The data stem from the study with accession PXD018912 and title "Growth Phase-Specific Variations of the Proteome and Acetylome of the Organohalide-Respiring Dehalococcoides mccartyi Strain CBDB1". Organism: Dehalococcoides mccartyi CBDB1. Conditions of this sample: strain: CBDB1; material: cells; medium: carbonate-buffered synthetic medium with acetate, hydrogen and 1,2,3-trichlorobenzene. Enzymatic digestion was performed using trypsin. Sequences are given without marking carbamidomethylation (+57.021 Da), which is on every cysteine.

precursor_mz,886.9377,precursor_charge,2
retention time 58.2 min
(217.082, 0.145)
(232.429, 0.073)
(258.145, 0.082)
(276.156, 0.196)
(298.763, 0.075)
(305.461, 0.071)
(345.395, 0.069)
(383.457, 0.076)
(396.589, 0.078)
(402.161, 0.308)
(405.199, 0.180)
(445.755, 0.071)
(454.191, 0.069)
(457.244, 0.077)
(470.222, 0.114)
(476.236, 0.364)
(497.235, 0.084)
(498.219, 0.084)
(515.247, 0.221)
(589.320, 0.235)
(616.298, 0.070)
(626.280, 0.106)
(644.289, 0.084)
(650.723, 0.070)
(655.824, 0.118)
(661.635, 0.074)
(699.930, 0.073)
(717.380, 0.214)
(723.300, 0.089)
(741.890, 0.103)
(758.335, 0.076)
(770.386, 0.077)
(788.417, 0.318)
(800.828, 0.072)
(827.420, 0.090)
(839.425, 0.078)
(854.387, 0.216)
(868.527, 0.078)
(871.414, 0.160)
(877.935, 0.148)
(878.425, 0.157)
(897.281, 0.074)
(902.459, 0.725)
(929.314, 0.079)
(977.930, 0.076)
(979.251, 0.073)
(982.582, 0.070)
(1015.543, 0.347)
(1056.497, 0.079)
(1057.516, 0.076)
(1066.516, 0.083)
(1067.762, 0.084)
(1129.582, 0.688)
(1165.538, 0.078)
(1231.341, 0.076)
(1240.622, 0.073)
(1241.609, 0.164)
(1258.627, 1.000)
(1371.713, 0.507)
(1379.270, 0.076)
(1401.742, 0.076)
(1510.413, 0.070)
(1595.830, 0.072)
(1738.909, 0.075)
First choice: TDGQLENLNAQLAEEK
Match probability: 99%
Modified residues: none; Elemental formula: C73H121N21O30; Precursor mass error: +1.1 ppm; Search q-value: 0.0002; Protein's organism: Dehalococcoides mccartyi; Precursor neutral mass: 1771.861 Da; Order not shown by the fragments: T1-D2, G3-Q4, E15-K16
Assignments:
(217.082, 0.145) (b2+)
(232.429, 0.073) (n/a)
(258.145, 0.082) (y2-H2O+)
(276.156, 0.196) (y2+)
(298.763, 0.075) (n/a)
(305.461, 0.071) (n/a)
(345.395, 0.069) (n/a)
(383.457, 0.076) (n/a)
(396.589, 0.078) (n/a)
(402.161, 0.308) (b4+)
(405.199, 0.180) (y3+)
(445.755, 0.071) (n/a)
(454.191, 0.069) (n/a)
(457.244, 0.077) (n/a)
(470.222, 0.114) (n/a)
(476.236, 0.364) (y4+)
(497.235, 0.084) (b5-H2O+)
(498.219, 0.084) (b5-NH3+)
(515.247, 0.221) (b5+)
(589.320, 0.235) (y5+)
(616.298, 0.070) (a6+)
(626.280, 0.106) (b6-H2O+)
(644.289, 0.084) (b6+)
(650.723, 0.070) (n/a)
(655.824, 0.118) (n/a)
(661.635, 0.074) (n/a)
(699.930, 0.073) (n/a)
(717.380, 0.214) (y6+)
(723.300, 0.089) (n/a)
(741.890, 0.103) (n/a)
(758.335, 0.076) (b7+)
(770.386, 0.077) (y14-NH3++)
(788.417, 0.318) (y7+)
(800.828, 0.072) (n/a)
(827.420, 0.090) (n/a)
(839.425, 0.078) (n/a)
(854.387, 0.216) (b8-NH3+)
(868.527, 0.078) (n/a)
(871.414, 0.160) (b8+)
(877.935, 0.148) (precursor-H2O++)
(878.425, 0.157) (precursor-NH3++)
(897.281, 0.074) (n/a)
(902.459, 0.725) (y8+)
(929.314, 0.079) (n/a)
(977.930, 0.076) (n/a)
(979.251, 0.073) (n/a)
(982.582, 0.070) (n/a)
(1015.543, 0.347) (y9+)
(1056.497, 0.079) (b10+)
(1057.516, 0.076) (n/a)
(1066.516, 0.083) (n/a)
(1067.762, 0.084) (n/a)
(1129.582, 0.688) (y10+)
(1165.538, 0.078) (n/a)
(1231.341, 0.076) (n/a)
(1240.622, 0.073) (y11-H2O+)
(1241.609, 0.164) (y11-NH3+)
(1258.627, 1.000) (y11+)
(1371.713, 0.507) (y12+)
(1379.270, 0.076) (n/a)
(1401.742, 0.076) (n/a)
(1510.413, 0.070) (n/a)
(1595.830, 0.072) (n/a)
(1738.909, 0.075) (n/a)